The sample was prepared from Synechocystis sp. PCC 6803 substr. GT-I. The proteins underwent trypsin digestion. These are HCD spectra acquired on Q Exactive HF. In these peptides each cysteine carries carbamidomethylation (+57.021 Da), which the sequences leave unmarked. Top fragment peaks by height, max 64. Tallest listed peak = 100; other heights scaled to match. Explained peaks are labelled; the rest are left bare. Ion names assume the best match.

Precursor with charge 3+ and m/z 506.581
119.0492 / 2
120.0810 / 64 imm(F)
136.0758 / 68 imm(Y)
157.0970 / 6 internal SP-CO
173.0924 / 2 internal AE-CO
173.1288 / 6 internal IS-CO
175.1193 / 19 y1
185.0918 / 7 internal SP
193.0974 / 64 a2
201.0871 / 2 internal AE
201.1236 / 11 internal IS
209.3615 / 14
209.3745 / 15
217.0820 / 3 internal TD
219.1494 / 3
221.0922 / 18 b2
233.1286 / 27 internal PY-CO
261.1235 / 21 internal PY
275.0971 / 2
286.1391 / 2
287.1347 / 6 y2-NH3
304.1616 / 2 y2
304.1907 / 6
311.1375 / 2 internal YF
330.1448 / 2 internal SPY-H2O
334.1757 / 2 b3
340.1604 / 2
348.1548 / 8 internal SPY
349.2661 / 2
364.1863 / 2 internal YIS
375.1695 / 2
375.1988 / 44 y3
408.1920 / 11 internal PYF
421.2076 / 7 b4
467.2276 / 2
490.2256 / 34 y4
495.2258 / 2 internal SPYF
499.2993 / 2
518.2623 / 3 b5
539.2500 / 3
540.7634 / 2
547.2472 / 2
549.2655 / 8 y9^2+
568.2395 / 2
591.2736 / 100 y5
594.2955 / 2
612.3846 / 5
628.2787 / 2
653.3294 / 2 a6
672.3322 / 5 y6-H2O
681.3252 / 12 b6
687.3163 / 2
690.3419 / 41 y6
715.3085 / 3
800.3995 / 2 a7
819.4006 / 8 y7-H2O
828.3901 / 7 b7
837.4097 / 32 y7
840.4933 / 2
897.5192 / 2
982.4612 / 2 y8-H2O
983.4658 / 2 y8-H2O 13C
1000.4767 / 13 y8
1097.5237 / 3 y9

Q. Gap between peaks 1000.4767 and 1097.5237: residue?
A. A residue mass of 97.0528, that of proline (P), matches the observed gap of 97.0470.

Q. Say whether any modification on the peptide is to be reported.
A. None to report.

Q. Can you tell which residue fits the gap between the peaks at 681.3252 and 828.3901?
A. The spacing of 147.0649 matches phenylalanine (F), whose residue mass is 147.0684.

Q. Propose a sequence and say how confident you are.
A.
1. GYISPYFVTDAER (prob. 99%)

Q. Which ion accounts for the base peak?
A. That peak, m/z 591.2736, is y5: the last 5 residues (TDAER), charge 1+.

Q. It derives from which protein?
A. Chaperonin GroEL 1 (groEL1, Q05972), residues 197 to 209.

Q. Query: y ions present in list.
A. y1, y2, y3, y4, y5, y6, y7, y8 and y9.